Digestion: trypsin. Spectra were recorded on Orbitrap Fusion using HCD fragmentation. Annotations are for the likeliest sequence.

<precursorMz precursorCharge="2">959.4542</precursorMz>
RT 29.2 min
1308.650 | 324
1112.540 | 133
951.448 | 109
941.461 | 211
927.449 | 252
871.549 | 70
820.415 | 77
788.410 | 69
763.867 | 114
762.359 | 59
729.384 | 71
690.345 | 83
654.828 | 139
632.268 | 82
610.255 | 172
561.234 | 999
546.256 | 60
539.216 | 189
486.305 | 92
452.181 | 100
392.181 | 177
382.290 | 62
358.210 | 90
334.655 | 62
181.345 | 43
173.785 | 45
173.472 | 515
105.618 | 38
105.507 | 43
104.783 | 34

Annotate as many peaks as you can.
- 358.210: y3+
- 486.305: y4+
- 729.384: y7+
- 941.461: y9+
- 1112.540: y11+
- 1308.650: y13+
- 654.828: y13++
- 690.345: y14++
- 763.867: y15++
- 820.415: y16++
- 392.181: b3+
- 539.216: b4+
- 610.255: b5+
- 788.410: y16-CH4SO++
- 546.256: b5-CH4SO+
- 927.449: parent-CH4SO++

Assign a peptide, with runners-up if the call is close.
- DYLM[Oxidation]APVGNPDGADKPNK (secure, 99%)

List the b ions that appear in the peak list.
b3, b4 and b5.

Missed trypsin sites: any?
The peptide contains none.

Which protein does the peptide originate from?
Fructose-bisphosphate aldolase (SJAG_03373, B6K424), residues 327 to 344.